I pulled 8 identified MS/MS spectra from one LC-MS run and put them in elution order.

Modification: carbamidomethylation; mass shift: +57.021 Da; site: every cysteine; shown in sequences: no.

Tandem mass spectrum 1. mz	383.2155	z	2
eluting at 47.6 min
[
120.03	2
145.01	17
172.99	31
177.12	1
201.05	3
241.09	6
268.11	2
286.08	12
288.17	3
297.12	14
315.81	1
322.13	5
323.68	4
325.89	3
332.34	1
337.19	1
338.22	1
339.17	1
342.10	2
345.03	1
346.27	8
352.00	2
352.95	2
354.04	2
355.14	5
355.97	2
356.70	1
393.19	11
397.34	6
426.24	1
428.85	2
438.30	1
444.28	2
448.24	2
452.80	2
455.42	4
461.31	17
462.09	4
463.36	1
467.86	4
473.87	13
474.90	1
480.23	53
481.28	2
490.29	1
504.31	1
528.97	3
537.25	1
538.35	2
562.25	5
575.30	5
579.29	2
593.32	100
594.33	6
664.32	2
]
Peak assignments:
322.13 → y2 +FR
393.19 → y3 +A
480.23 → y4 +S
593.32 → y5 +L
297.12 → y5(2+)
664.32 → y6 +A
172.99 → b2 +TA
286.08 → b3 +L
575.30 → y5-H2O
355.14 → b4-H2O
145.01 → a2
120.03 → immonium F
355.97 → b4-H2O isotope
481.28 → y4 isotope
594.33 → y5 isotope
Candidates, best first:
1. TALSAFR [firm]
Modifications: none
Calculated monoisotopic mass: 764.4181 Da
Species: Mesomycoplasma hyopneumoniae
Observed mass: 764.416 Da
Residues the ladder does not order: F6-R7

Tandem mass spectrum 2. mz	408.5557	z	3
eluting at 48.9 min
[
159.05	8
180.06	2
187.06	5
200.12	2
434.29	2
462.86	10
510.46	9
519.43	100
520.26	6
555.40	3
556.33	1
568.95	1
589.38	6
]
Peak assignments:
434.29 → y7(2+)
462.86 → y8(2+) +G
519.43 → y9(2+) +L
187.06 → b2 +SV
510.46 → y9-H2O(2+)
159.05 → a2
Candidates, best first:
1. SVLGHEFLGHK [good]
Modifications: none
Calculated monoisotopic mass: 1222.6459 Da
Species: Mesomycoplasma hyopneumoniae
Observed mass: 1222.645 Da
Residues the ladder does not order: S1-V2, H5-K11

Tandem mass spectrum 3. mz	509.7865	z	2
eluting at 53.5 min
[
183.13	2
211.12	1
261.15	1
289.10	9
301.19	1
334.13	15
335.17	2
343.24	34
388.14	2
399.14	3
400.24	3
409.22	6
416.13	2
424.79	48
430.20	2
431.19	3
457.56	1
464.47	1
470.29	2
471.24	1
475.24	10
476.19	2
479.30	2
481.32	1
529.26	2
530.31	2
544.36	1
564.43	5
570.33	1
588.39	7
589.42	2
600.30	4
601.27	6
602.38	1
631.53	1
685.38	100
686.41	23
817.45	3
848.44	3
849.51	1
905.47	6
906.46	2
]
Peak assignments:
475.24 → y4
588.39 → y5 +I
685.38 → y6 +P
343.24 → y6(2+)
848.44 → y7 +Y
424.79 → y7(2+)
905.47 → y8 +G
334.13 → b3 +IGY
431.19 → b4 +P
476.19 → y4 isotope
589.42 → y5 isotope
686.41 → y6 isotope
849.51 → y7 isotope
906.46 → y8 isotope
Candidates, best first:
1. IGYPISNVR [firm]
Modifications: none
Calculated monoisotopic mass: 1017.5607 Da
Species: Mesomycoplasma hyopneumoniae
Observed mass: 1017.558 Da
Residues the ladder does not order: S6-R9

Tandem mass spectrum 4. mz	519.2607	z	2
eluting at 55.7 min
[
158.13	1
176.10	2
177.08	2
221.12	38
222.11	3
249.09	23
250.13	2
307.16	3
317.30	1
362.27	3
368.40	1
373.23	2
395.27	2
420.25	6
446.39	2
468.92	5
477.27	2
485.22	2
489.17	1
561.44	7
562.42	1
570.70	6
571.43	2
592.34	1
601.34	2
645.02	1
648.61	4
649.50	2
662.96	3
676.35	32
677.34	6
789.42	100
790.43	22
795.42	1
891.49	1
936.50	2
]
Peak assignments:
446.39 → y4
561.44 → y5 +D
676.35 → y6 +D
789.42 → y7 +L
395.27 → y7(2+)
468.92 → y8(2+) +F
249.09 → b2 +TF
362.27 → b3 +L
477.27 → b4 +D
592.34 → b5 +D
891.49 → b8 +EVA
221.12 → a2
562.42 → y5 isotope
677.34 → y6 isotope
790.43 → y7 isotope
Candidates, best first:
1. TFLDDEVAK [firm]
Modifications: none
Calculated monoisotopic mass: 1036.5077 Da
Species: Mesomycoplasma hyopneumoniae
Observed mass: 1036.507 Da
Residues the ladder does not order: E6-A8

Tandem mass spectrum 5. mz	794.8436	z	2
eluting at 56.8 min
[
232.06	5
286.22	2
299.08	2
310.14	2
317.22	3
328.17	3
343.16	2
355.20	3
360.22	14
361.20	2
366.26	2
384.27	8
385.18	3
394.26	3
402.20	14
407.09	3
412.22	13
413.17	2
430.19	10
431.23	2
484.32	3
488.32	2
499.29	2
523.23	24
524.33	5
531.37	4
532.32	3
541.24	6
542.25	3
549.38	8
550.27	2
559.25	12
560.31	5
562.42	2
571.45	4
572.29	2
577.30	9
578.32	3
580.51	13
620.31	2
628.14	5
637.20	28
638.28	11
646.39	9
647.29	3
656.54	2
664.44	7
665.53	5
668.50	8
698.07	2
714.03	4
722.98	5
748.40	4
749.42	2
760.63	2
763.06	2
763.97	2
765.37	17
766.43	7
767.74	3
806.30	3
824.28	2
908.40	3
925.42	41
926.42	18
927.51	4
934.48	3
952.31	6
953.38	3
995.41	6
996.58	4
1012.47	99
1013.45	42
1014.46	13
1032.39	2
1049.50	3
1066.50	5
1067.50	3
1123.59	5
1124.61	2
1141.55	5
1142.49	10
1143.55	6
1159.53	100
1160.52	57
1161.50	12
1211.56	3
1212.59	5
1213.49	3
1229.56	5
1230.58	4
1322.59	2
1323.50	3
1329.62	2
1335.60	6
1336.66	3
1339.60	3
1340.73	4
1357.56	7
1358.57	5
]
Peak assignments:
360.22 → y3 +QGR
523.23 → y4 +Y
765.37 → y6 +QN
925.42 → y7 +C
1012.47 → y8 +S
1159.53 → y9 +F
580.51 → y9(2+)
317.22 → b4
430.19 → b5 +I
577.30 → b6 +F
664.44 → b7 +S
824.28 → b8 +C
952.31 → b9 +Q
1066.50 → b10 +N
1229.56 → b11 +Y
1357.56 → b12 +Q
343.16 → y3-NH3
620.31 → y5-NH3
748.40 → y6-NH3
908.40 → y7-NH3
995.41 → y8-NH3
1141.55 → y9-H2O
1142.49 → y9-NH3
299.08 → b4-H2O
412.22 → b5-H2O
559.25 → b6-H2O
646.39 → b7-H2O
806.30 → b8-H2O
934.48 → b9-H2O
1049.50 → b10-NH3
1211.56 → b11-H2O
1339.60 → b12-H2O
402.20 → a5
549.38 → a6
637.20 → y5 or y10(2+)
361.20 → y3 isotope
431.23 → b5 isotope
524.33 → y4 isotope
560.31 → b6-H2O isotope
578.32 → b6 isotope
647.29 → b7-H2O isotope
749.42 → y6-NH3 isotope
926.42 → y7 isotope
953.38 → b9 isotope
996.58 → y8-NH3 isotope
1013.45 → y8 isotope
1067.50 → b10 isotope
1143.55 → y9-NH3 isotope
1160.52 → y9 isotope
1230.58 → b11 isotope
1358.57 → b12 isotope
Candidates, best first:
1. GSDGIFSCQNYQGR [firm]
Modifications: only the fixed ones
Calculated monoisotopic mass: 1587.6736 Da
Species: Mesomycoplasma hyopneumoniae
Observed mass: 1587.673 Da
Residues the ladder does not order: G1-G4, G13-R14

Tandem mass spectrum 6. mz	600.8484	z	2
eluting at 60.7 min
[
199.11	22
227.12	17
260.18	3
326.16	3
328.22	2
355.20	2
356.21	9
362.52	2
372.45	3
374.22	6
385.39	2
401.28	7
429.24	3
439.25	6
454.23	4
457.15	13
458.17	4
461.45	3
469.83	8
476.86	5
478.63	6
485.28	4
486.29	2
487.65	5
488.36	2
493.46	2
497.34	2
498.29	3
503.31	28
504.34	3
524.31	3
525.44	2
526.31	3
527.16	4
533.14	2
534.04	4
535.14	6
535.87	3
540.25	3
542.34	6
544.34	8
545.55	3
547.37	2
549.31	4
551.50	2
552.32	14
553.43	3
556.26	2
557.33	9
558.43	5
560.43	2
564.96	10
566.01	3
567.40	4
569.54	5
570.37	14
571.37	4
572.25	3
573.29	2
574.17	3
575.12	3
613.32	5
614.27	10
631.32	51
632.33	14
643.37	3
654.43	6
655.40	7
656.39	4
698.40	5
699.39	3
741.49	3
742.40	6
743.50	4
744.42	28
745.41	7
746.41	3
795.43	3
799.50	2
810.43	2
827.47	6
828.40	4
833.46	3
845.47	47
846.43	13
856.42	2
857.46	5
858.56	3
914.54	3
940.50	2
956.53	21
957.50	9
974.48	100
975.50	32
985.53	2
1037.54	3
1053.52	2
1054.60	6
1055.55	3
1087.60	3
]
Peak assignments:
260.18 → y2 +LK
374.22 → y3 +N
503.31 → y4 +E
631.32 → y5 +Q
744.42 → y6 +L
845.47 → y7 +T
974.48 → y8 +E
1087.60 → y9 +I
544.34 → y9(2+)
227.12 → b2 +LI
356.21 → b3 +E
457.15 → b4 +T
570.37 → b5 +L
698.40 → b6 +Q
1054.60 → b9 +ENL
485.28 → y4-H2O
613.32 → y5-H2O
614.27 → y5-NH3
956.53 → y8-H2O
439.25 → b4-H2O
552.32 → b5-H2O
810.43 → b7-NH3
1037.54 → b9-NH3
199.11 → a2
328.22 → a3
429.24 → a4
458.17 → b4 isotope
504.34 → y4 isotope
553.43 → b5-H2O isotope
571.37 → b5 isotope
632.33 → y5 isotope
699.39 → b6 isotope
745.41 → y6 isotope
846.43 → y7 isotope
975.50 → y8 isotope
1055.55 → b9 isotope
Candidates, best first:
1. LIETLQENLK [firm]
Modifications: none
Calculated monoisotopic mass: 1199.6762 Da
Species: Mesomycoplasma hyopneumoniae
Observed mass: 1199.682 Da
Residues the ladder does not order: none

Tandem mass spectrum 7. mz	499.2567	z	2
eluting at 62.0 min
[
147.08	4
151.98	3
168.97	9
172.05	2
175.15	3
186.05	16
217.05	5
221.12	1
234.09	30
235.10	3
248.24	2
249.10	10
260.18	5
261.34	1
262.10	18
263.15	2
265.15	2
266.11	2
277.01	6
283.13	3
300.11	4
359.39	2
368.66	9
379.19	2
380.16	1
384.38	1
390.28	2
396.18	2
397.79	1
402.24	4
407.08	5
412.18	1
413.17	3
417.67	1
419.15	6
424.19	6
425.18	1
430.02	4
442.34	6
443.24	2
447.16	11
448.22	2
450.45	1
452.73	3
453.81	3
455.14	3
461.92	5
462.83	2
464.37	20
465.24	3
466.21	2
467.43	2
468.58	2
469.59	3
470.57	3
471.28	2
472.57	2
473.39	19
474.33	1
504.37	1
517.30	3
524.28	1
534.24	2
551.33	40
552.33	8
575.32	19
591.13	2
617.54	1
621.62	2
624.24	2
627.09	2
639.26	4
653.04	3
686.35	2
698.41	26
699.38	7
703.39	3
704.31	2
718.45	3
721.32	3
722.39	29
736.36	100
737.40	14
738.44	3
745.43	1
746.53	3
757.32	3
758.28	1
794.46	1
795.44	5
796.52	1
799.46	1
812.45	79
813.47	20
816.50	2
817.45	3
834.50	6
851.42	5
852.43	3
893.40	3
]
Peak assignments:
147.08 → y1 +K
260.18 → y2 +I
464.37 → y4 +GF
551.33 → y5 +S
698.41 → y6 +F
812.45 → y7 +N
186.05 → b2 +GQ
300.11 → b3 +N
447.16 → b4 +F
534.24 → b5 +S
851.42 → b8 +GFI
795.44 → y7-NH3
168.97 → b2-NH3
283.13 → b3-NH3
517.30 → b5-NH3
721.32 → b7-NH3
448.22 → b4 isotope
465.24 → y4 isotope
552.33 → y5 isotope
699.38 → y6 isotope
796.52 → y7-NH3 isotope
813.47 → y7 isotope
852.43 → b8 isotope
Candidates, best first:
1. GQNFSGFIK [firm]
Modifications: none
Calculated monoisotopic mass: 996.5029 Da
Species: Mesomycoplasma hyopneumoniae
Observed mass: 996.499 Da
Residues the ladder does not order: G1-Q2, G6-F7

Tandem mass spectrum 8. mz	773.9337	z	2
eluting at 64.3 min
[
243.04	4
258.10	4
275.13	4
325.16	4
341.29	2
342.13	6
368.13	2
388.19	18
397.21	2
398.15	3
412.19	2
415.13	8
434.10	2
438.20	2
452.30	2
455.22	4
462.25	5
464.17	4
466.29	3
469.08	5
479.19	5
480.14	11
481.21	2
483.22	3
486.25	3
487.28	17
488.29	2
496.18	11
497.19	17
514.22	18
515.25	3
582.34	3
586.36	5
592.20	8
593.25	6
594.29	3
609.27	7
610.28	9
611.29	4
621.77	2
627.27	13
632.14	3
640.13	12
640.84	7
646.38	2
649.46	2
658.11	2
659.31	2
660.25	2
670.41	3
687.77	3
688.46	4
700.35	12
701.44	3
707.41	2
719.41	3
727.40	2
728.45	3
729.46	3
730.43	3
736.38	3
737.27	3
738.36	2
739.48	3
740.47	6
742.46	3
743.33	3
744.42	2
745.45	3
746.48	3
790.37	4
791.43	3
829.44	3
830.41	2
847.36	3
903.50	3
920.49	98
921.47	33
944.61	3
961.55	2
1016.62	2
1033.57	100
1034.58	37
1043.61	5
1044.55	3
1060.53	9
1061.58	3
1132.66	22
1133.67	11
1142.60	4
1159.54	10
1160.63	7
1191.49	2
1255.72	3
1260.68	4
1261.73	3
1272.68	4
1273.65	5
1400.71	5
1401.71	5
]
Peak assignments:
275.13 → y2 +QK
388.19 → y3 +L
487.28 → y4 +V
586.36 → y5 +V
700.35 → y6 +N
920.49 → y8 +YG
1033.57 → y9 +I
1132.66 → y10 +V
1260.68 → y11 +Q
415.13 → b4
514.22 → b5 +V
627.27 → b6 +I
790.37 → b7 +Y
847.36 → b8 +G
961.55 → b9 +N
1060.53 → b10 +V
1159.54 → b11 +V
1272.68 → b12 +L
1400.71 → b13 +Q
258.10 → y2-NH3
740.47 → y7-NH3
903.50 → y8-NH3
1016.62 → y9-NH3
397.21 → b4-H2O
398.15 → b4-NH3
496.18 → b5-H2O
497.19 → b5-NH3
609.27 → b6-H2O
610.28 → b6-NH3
829.44 → b8-H2O
1142.60 → b11-NH3
1255.72 → b12-NH3
486.25 → a5
488.29 → y4 isotope
515.25 → b5 isotope
611.29 → b6-NH3 isotope
701.44 → y6 isotope
921.47 → y8 isotope
1034.58 → y9 isotope
1061.58 → b10 isotope
1133.67 → y10 isotope
1160.63 → b11 isotope
1261.73 → y11 isotope
1401.71 → b13 isotope
Candidates, best first:
1. TANQVIYGNVVLQK [firm]
Modifications: none
Calculated monoisotopic mass: 1545.8515 Da
Observed mass: 1545.853 Da
Residues the ladder does not order: T1-N3

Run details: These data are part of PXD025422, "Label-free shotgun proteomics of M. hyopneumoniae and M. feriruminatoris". Species listed for the study: Mesomycoplasma hyopneumoniae 232 and Mycoplasma feriruminatoris. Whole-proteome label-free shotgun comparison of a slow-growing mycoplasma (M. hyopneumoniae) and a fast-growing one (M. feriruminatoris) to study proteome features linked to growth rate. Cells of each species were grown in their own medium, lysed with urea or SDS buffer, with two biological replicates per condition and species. Sample details: strain: 232; material: cells; medium: Hayflick medium without glucose with 0.5% sodium pyruvate; time: 48 h growth. The digest was prepared with trypsin. Instrument: LTQ Orbitrap Velos, CID. Fragments were measured at unit resolution, so match them within 0.5 m/z.